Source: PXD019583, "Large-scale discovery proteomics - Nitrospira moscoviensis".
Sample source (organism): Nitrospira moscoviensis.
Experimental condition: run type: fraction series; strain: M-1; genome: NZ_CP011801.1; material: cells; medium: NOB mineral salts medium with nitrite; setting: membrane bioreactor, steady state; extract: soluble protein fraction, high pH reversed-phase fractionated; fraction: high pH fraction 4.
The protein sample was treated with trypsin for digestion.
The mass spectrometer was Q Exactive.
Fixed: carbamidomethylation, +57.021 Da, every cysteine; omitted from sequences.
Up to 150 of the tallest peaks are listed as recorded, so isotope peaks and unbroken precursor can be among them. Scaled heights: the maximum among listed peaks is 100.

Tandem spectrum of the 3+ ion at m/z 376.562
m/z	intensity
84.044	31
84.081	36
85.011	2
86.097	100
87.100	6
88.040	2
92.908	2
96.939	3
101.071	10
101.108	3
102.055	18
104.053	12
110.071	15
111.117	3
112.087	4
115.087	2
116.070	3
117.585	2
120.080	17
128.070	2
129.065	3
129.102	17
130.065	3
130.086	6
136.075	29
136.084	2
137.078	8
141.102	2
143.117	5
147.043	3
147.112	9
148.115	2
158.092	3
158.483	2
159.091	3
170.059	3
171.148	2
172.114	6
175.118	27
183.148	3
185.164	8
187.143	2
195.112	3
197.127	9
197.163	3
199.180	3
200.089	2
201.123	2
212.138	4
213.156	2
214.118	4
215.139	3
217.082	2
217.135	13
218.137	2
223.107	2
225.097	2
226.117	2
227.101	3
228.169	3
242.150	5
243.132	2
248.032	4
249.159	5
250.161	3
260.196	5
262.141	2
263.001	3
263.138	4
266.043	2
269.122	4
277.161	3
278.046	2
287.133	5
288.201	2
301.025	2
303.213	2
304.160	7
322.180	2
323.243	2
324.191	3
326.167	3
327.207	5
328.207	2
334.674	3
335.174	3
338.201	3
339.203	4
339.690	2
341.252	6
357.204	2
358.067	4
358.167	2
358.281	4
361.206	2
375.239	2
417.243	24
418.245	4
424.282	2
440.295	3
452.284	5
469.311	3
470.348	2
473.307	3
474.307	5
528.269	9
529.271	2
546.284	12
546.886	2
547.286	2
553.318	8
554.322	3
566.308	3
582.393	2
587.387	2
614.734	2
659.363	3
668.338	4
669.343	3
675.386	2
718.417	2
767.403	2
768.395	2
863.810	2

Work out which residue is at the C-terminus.
Arginine, written R.

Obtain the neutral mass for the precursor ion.
Neutral mass: 1126.664 Da; formula: (m/z − 1.00728) × 3.

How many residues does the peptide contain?
Residues: 9.

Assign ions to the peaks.
immonium E-H2O (84.044) | immonium K-NH3 (84.081) | immonium L/I (86.097) | immonium L/I iso1 (87.100) | immonium Q (101.071) | a1 (101.108) | immonium E (102.055) | immonium R-NH3 (112.087) | y1-NH3 (158.092) | y1 (175.118) | b2 (228.169) | y2-NH3 (287.133) | y2 (304.160) | b3-H2O (323.243) | b3 (341.252) | y3 (417.243) | y3 iso1 (418.245) | b4-NH3 (452.284) | b4 (469.311) | y4-H2O (528.269) | y4-H2O iso1 (529.271) | y4 (546.284) | y4 iso1 (547.286) | b5 (582.393) | y5 (659.363)

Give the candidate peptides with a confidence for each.
KVLQLEIER
Est. probability: 99%

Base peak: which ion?
The identity of the m/z 86.097 peak is immonium L/I: the immonium ion of leucine or isoleucine.

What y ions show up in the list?
y1, y2, y3, y4 and y5.